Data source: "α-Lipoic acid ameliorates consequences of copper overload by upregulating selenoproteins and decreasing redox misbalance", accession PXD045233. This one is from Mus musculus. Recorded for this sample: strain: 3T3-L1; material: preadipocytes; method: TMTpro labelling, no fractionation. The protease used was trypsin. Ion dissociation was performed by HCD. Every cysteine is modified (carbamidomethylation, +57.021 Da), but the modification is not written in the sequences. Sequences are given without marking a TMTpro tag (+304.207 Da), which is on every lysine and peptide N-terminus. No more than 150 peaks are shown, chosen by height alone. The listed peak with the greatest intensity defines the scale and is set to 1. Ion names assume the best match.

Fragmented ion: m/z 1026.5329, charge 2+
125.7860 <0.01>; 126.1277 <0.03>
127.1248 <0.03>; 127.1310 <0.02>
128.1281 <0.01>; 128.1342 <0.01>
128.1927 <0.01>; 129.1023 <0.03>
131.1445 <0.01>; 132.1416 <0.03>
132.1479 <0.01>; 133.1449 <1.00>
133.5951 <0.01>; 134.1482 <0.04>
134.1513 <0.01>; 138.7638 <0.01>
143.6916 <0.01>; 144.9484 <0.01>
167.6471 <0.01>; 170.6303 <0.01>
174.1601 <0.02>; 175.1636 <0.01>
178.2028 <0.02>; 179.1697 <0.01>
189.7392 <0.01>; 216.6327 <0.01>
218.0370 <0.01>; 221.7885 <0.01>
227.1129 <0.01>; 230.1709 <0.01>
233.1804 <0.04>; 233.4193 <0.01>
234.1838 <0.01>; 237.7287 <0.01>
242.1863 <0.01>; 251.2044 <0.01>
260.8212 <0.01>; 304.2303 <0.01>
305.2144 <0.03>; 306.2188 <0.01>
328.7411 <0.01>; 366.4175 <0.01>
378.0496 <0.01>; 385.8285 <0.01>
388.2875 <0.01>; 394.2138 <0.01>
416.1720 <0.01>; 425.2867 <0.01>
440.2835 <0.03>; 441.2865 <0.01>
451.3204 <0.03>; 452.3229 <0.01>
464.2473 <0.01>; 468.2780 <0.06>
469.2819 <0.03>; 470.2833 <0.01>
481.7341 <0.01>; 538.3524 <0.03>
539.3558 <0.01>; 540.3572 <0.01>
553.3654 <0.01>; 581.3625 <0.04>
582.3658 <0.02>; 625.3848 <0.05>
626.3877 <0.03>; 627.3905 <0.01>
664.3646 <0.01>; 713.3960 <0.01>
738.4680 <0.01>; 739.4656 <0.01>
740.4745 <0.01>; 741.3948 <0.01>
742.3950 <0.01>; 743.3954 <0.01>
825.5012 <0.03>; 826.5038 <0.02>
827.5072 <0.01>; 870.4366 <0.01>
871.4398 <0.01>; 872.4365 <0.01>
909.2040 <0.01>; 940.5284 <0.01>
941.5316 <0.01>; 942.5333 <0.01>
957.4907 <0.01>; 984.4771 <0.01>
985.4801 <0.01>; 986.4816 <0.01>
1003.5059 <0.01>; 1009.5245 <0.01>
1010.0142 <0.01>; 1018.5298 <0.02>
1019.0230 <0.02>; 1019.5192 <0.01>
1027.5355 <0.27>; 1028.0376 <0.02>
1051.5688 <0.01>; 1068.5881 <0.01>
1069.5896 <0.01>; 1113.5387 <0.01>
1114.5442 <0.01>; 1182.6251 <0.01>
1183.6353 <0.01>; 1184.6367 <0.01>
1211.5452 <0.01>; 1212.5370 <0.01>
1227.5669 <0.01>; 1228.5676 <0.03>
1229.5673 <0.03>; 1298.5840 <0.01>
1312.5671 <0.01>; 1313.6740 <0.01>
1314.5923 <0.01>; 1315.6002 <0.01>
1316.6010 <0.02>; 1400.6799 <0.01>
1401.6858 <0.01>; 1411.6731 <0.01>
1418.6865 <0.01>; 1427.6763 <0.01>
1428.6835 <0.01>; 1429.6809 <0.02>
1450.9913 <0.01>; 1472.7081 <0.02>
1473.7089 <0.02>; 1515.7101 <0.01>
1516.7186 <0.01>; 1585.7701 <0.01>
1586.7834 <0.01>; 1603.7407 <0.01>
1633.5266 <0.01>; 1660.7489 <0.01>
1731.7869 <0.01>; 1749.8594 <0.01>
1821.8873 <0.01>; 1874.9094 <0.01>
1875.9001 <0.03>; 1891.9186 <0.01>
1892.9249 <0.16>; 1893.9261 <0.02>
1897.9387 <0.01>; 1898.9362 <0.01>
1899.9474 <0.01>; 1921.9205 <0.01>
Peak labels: y1 (451.3204), y2 (538.3524), y3 (625.3848), y4 (738.4680), y5 (825.5012), y6 (940.5284), y7 (1068.5881), y8 (1182.6251), b1 (468.2780), b2 (581.3625), b3 (741.3948), b4 (870.4366), b5 (984.4771), b7 (1227.5669), b8 (1314.5923), b9 (1427.6763), y7-NH3 (1051.5688), a1 (440.2835), a2 (553.3654), a3 (713.3960), cleaved tag (305.2144), reporter ion (126.1277), reporter ion (127.1248), reporter ion (127.1310), reporter ion (128.1281), reporter ion (128.1342), reporter ion (131.1445), reporter ion (132.1416), reporter ion (132.1479), reporter ion (133.1449), reporter ion (134.1482), reporter ion (134.1513), cleaved tag M+1 (306.2188), a1 M+1 (441.2865), y1 M+1 (452.3229), b1 M+1 (469.2819), b1 M+2 (470.2833), y2 M+1 (539.3558), y2 M+2 (540.3572), b2 M+1 (582.3658), y3 M+1 (626.3877), y3 M+2 (627.3905), y4 M+1 (739.4656), y4 M+2 (740.4745), y5 M+1 (826.5038), y5 M+2 (827.5072), y6 M+1 (941.5316), y6 M+2 (942.5333)
Leading candidate: YICENQDSISSK (0.99)
Error: +1.1 ppm
Cleavages seen: 11 of 11
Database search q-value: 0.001
Source protein: Albumin (ALB, P02768)